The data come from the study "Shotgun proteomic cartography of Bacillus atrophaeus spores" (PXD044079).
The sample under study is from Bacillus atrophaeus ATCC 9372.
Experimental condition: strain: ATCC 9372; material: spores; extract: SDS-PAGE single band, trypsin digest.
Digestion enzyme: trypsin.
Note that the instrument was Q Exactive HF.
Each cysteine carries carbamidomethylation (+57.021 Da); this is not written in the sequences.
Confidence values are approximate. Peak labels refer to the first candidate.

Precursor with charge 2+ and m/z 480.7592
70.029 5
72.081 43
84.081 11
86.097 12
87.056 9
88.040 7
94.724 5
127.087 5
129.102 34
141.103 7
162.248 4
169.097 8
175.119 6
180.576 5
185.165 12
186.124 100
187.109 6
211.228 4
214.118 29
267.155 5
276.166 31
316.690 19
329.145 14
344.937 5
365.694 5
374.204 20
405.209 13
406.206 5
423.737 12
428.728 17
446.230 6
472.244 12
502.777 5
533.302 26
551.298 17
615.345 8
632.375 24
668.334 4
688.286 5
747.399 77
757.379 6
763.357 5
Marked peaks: y1 +R at 175.119; y2 +T at 276.166; y3 +E at 405.209; y4 +K at 533.302; y4^2 at 267.155; y5 +V at 632.375; y5^2 at 316.690; y6 +D at 747.399; y6^2 at 374.204; y7^2 +V at 423.737; b2 +NV at 214.118; b3 +D at 329.145; y5-NH3 at 615.345; y6-NH3^2 at 365.694; a1 at 87.056; a2 at 186.124; parent-NH3^2 at 472.244; imm V at 72.081; imm K-NH3 at 84.081; imm D at 88.040
Matches:
1. NVDVKETR - 99%
Modifications: none | Molecular formula: C39H69N13O15 | Monoisotopic mass: 959.5036 Da | Share of listed intensity explained: 72% | Bond coverage: 7 of 7 | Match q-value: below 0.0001 | Residues the ladder does not order: none